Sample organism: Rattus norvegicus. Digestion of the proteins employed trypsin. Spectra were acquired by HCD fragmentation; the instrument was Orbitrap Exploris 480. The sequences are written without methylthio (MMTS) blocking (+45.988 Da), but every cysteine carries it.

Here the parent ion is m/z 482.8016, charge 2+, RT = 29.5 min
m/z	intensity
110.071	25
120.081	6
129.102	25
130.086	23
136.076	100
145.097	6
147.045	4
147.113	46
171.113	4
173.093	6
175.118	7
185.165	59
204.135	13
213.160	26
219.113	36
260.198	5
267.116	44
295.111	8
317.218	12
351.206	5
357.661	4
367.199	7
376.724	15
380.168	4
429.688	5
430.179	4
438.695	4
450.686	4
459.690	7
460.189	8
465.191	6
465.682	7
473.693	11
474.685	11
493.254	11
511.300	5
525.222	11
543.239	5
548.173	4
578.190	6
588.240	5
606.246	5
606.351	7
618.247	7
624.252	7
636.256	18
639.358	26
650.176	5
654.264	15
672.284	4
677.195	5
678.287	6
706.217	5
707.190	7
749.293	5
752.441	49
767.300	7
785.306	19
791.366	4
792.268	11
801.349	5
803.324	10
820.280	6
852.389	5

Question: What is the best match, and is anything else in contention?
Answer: VILGAHNIK, 99%

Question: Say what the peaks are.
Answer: 147.113 y1, 260.198 y2, 511.300 y4, 639.358 y6, 752.441 y7, 376.724 y7++, 213.160 b2, 129.102 y1-H2O, 130.086 y1-NH3, 185.165 a2, 380.168 internal GAHN, 110.071 immonium H

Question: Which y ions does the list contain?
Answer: y1, y2, y4, y6 and y7.

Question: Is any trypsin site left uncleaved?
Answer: No site was missed.

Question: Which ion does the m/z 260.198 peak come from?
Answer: m/z 260.198 = y2; the last 2 residues (IK), charge 1+.

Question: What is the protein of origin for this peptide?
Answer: Granzyme-like protein 2 (Mcpt10, Q06606), residues 73 to 81 (shared; other genes: 4).